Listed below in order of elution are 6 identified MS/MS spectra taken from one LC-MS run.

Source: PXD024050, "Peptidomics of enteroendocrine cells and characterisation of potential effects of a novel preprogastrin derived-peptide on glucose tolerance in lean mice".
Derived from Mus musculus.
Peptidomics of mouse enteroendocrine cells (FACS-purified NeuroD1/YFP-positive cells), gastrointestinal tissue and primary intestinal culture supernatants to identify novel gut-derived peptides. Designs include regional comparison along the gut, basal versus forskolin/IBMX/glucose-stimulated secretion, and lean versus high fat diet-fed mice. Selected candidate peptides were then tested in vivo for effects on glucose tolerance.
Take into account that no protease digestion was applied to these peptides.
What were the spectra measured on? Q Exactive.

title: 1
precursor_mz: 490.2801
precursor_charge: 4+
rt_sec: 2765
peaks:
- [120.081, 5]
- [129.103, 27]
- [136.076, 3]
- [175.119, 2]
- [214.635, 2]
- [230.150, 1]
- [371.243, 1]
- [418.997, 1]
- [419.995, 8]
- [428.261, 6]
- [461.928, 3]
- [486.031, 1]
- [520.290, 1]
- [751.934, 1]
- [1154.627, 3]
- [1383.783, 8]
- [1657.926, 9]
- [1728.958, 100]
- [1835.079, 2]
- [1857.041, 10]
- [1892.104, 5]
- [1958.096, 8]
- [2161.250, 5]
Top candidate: TKAVSRSQRAGLQFPVGR 90%
Calculated monoisotopic mass: 1957.0970 Da
Intensity explained: 73%
Protein: Histone H2A.Z (H2az1, P0C0S6)
Annotated peaks: 120.081 [imm. F], 175.119 [y1], 214.635 [y4 2+], 230.150 [b2], 428.261 [y4], 461.928 [b13 3+], 486.031 [precursor-NH3 4+], 520.290 [y14 3+], 1383.783 [b13], 1657.926 [y15], 1728.958 [y16], 1857.041 [y17], 1958.096 [precursor]

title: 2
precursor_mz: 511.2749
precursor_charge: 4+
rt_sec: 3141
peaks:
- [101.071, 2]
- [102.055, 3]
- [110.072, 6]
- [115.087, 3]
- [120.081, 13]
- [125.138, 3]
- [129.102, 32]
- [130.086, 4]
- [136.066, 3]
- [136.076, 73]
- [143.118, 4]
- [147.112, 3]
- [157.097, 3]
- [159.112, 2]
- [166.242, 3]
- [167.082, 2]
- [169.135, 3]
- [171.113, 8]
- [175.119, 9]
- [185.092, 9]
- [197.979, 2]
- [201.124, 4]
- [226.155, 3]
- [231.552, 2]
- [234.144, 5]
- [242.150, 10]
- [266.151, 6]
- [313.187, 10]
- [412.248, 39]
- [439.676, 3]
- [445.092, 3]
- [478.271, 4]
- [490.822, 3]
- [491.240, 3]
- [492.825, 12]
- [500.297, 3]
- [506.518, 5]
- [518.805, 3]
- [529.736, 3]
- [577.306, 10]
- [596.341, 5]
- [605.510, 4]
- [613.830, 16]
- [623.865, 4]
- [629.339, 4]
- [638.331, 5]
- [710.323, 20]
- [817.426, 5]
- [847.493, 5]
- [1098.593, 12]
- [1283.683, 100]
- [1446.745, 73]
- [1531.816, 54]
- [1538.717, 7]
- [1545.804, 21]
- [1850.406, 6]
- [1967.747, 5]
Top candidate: LGAAPSVYGGAGGHGTRISVSK 99%
Calculated monoisotopic mass: 2041.0705 Da
Intensity explained: 62%
Protein: Keratin, type I cytoskeletal 20 (Krt20, Q9D312)
Annotated peaks: 110.072 [imm. H], 129.102 [y1-H2O], 130.086 [y1-NH3], 136.076 [imm. Y], 143.118 [a2], 147.112 [y1], 157.097 [PS-CO internal], 167.082 [PS-H2O internal], 171.113 [b2], 185.092 [PS internal], 201.124 [IS internal], 234.144 [y2], 242.150 [b3], 313.187 [b4], 577.306 [y18 3+], 596.341 [b7], 613.830 [y13 2+], 847.493 [y8], 1098.593 [y11], 1283.683 [y14], 1446.745 [y15], 1545.804 [y16]

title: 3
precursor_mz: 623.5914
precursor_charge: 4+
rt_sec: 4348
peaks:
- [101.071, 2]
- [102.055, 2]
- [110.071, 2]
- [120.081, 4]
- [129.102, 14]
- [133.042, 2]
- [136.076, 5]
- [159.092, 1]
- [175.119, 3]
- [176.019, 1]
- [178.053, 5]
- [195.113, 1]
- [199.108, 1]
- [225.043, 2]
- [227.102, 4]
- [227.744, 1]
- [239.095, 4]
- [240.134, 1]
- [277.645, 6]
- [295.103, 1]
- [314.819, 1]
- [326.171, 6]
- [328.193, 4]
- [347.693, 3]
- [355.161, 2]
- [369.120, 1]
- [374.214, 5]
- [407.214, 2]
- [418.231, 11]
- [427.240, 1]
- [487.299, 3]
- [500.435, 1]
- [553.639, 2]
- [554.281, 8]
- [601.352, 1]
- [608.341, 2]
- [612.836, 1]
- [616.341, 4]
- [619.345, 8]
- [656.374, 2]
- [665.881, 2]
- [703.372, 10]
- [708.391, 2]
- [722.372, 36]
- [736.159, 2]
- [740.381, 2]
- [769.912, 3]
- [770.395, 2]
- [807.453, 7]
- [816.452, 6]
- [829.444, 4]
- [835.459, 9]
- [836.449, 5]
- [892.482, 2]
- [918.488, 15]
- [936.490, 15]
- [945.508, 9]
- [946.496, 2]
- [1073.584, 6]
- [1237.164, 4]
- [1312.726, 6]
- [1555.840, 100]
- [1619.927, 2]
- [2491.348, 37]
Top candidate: (+42.01)-AHRFPALTPEQKKELSEIAQR 99%
Calculated monoisotopic mass: 2490.3343 Da
Intensity explained: 74%
Protein: Fructose-bisphosphate aldolase B (Aldob, Q91Y97)
Annotated peaks: 101.071 [imm. Q], 102.055 [imm. E], 110.071 [imm. H], 120.081 [imm. F], 175.119 [y1], 199.108 [TP internal], 227.102 [PE internal], 277.645 [b4 2+], 326.171 [b5 2+], 355.161 [PEQ internal], 374.214 [y3], 407.214 [b3], 418.231 [b7 2+], 487.299 [y4], 554.281 [b4], 601.352 [y10 2+], 616.341 [y5], 656.374 [y11-H2O 2+], 703.372 [y6], 722.372 [b6], 769.912 [y13-NH3 2+], 816.452 [y7], 829.444 [b14-H2O 2+], 835.459 [b7], 918.488 [b8-H2O], 945.508 [y8], 1073.584 [y9], 1312.726 [y11-NH3], 1555.840 [y13], 2491.348 [precursor]

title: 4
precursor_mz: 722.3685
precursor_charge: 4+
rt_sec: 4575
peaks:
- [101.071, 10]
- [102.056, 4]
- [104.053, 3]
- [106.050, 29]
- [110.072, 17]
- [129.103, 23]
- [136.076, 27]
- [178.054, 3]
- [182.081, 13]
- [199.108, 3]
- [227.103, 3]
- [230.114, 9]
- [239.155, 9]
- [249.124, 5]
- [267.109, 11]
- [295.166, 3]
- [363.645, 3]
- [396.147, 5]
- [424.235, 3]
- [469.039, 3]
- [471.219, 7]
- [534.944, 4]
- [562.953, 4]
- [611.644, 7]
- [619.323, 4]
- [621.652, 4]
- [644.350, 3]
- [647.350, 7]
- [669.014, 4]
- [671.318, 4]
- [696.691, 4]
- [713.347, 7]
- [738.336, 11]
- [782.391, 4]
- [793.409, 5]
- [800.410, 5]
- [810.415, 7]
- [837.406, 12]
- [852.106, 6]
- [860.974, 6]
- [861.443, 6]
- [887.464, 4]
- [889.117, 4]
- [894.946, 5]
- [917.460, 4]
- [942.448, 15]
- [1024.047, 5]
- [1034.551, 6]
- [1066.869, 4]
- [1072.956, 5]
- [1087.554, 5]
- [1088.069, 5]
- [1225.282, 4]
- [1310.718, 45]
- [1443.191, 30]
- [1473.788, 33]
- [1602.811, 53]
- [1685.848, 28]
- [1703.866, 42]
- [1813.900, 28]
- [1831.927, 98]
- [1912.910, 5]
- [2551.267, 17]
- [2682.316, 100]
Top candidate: IAKNRKDIENQYETQITQIEHEVS 90%
Calculated monoisotopic mass: 2885.4519 Da
Intensity explained: 69%
Protein: Keratin, type I cytoskeletal 9 (KRT9, P35527)
Annotated peaks: 101.071 [imm. Q], 102.056 [imm. E], 106.050 [y1], 110.072 [imm. H], 136.076 [imm. Y], 230.114 [TQ internal], 267.109 [EH internal], 396.147 [EHE internal], 471.219 [y4], 534.944 [b13 3+], 647.350 [b11-NH3 2+], 713.347 [y6], 793.409 [b13-NH3 2+], 942.448 [y8], 1087.554 [b18 2+], 1310.718 [b11], 1473.788 [b12], 1602.811 [b13], 1685.848 [b14-H2O], 1703.866 [b14], 1813.900 [b15-H2O], 1831.927 [b15], 2682.316 [b22]

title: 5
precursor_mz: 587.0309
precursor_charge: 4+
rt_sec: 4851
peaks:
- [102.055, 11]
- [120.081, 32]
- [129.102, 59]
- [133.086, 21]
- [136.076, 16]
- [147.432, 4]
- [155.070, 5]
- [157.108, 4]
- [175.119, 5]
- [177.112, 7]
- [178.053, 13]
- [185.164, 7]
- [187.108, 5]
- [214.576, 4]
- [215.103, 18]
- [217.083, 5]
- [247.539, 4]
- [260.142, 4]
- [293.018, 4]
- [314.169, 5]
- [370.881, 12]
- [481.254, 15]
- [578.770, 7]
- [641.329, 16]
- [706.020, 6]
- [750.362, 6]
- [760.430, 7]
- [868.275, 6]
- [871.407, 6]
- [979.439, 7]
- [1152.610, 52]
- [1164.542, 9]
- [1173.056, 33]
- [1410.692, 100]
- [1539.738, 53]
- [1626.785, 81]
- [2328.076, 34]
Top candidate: KMKDTDSEEEIREAFRVFD 90%
Calculated monoisotopic mass: 2344.1005 Da
Intensity explained: 58%
Annotated peaks: 102.055 [imm. E], 120.081 [imm. F], 217.083 [DT internal], 260.142 [b2], 641.329 [y10 2+], 871.407 [y14 2+], 979.439 [y16 2+], 1152.610 [y9], 1173.056 [precursor 2+], 1410.692 [y11], 1539.738 [y12], 1626.785 [y13]

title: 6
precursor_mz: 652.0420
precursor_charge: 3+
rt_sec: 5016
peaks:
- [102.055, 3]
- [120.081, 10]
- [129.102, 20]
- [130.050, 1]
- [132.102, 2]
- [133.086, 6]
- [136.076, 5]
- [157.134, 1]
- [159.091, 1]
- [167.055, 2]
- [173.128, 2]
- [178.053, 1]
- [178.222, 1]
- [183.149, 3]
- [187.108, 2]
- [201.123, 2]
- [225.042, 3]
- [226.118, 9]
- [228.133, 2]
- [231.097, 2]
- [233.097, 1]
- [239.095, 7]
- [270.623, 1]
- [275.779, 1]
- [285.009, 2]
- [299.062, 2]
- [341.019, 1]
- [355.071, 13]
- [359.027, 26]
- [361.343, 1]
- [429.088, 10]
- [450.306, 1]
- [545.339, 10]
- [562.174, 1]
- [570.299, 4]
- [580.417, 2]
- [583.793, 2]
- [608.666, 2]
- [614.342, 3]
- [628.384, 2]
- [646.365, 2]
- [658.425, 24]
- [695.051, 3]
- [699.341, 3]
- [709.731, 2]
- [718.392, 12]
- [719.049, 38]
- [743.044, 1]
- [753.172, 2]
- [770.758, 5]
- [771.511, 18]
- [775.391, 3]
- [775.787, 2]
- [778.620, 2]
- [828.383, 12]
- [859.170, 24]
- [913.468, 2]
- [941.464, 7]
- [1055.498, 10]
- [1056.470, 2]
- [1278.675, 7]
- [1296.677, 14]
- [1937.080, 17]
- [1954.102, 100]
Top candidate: AIRNDEELNKLLGRVTI 99%
Calculated monoisotopic mass: 1953.1007 Da
Intensity explained: 46%
Annotated peaks: 102.055 [imm. E], 132.102 [y1], 157.134 [a2], 450.306 [y8 2+], 545.339 [y5], 570.299 [b5], 583.793 [b10-NH3 2+], 628.384 [y11 2+], 646.365 [precursor-NH3 3+], 658.425 [y6], 699.341 [b6], 771.511 [y7], 828.383 [b7], 913.468 [a8], 941.464 [b8], 1055.498 [b9], 1278.675 [b11-H2O], 1296.677 [b11], 1954.102 [precursor]